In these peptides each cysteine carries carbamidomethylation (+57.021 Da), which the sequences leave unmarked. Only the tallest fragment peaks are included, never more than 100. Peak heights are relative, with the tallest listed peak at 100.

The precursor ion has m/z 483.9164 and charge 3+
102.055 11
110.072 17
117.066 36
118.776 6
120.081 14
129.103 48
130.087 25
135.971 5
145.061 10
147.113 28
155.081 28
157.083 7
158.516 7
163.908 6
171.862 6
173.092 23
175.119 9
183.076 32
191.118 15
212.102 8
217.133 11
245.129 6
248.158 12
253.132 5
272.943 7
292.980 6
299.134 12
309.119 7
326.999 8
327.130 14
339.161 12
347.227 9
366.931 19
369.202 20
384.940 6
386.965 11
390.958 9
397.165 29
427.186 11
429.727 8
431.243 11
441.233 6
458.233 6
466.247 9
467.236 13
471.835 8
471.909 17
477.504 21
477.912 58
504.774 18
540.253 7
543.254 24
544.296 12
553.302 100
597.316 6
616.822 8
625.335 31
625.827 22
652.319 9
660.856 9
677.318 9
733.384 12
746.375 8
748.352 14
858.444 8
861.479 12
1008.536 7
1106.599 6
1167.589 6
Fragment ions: y(1) = 147.11 | y(2) = 248.16 | y(3) = 347.23 | y(6) = 733.38 | y(7) = 861.48 | y(7)++ = 431.24 | y(8) = 1008.54 | y(8)++ = 504.77 | y(9)++ = 553.30 | y(11)++ = 625.34 | y(12)++ = 660.86 | b(12)++ = 652.32 | y(1)-H2O = 129.10 | y(1)-NH3 = 130.09 | y(9)-H2O++ = 544.30 | y(11)-NH3++ = 616.82 | b(2)-H2O = 183.08 | b(4)-H2O = 327.13 | b(10)-H2O++ = 543.25 | a(1) = 102.06 | a(2) = 173.09 | precursor-H2O+++ = 477.91 | int GS-CO = 117.07 | int GS = 145.06 | int PF-CO = 217.13 | int PF = 245.13 | imm(F) = 120.08
Peptide: EAGSPFKDRDVTK - firm, 99%
Mods: none
Chemical formula: C62H100N18O22
Theoretical neutral mass: 1448.7260 Da
Mass error: +1.0 ppm
Backbone bonds with an ion: 9 of 12
Source protein: Formimidoylglutamase (BATR1942_17730, A0ABM5M2T2)
Position in protein: 9-21
Protein's organism: Bacillus atrophaeus
Order taken from the database: G3-S4, D8-D10

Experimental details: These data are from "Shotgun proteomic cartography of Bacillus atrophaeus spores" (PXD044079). Biological source: Bacillus atrophaeus ATCC 9372. The digesting enzyme was trypsin. The mass spectrometer used for acquisition was Q Exactive HF.